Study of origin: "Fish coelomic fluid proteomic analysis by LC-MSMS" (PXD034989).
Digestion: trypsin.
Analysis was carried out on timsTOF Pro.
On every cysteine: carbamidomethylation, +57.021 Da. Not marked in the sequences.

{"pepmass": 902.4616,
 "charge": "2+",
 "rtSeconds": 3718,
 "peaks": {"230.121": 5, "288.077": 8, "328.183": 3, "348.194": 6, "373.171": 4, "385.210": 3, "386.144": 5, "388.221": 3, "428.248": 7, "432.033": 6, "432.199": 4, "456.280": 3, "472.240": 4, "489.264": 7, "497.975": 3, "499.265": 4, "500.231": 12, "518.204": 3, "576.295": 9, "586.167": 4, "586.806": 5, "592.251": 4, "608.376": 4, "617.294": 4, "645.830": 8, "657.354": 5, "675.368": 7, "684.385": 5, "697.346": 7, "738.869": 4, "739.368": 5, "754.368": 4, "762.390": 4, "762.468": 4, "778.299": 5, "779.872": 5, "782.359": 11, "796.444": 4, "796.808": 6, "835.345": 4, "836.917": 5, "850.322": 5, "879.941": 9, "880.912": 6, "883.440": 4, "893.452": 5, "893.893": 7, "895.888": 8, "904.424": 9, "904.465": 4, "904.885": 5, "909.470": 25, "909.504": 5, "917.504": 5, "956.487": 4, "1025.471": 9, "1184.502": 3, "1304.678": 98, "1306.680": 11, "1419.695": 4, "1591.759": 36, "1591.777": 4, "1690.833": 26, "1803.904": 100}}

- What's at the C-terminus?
  Lysine, K.

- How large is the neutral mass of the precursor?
  1802.909 Da, found by subtracting 1.00728 from the m/z and multiplying the difference by 2.

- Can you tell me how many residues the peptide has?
  18 residues long.

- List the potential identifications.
  IVDGDPQGLFSVSTGPSK (secure)

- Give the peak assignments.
  1803.904 prec | 1304.678 y13 | 1591.759 y16 | 1690.833 y17 | 909.470 y9 | 500.231 b5 | 782.359 b8 | 576.295 y6 | 1025.471 b10-NH3 | 489.264 y5 | 675.368 y7 | 657.354 y7-H2O | 739.368 y15²⁺+i | 836.917 y17-H2O²⁺ | 893.452 prec-H2O²⁺ | 754.368 a8 | 1419.695 y14 | 738.869 y15²⁺ | 762.390 y8 | 472.240 y5-NH3 | 328.183 b3 | 385.210 b4 | 388.221 y4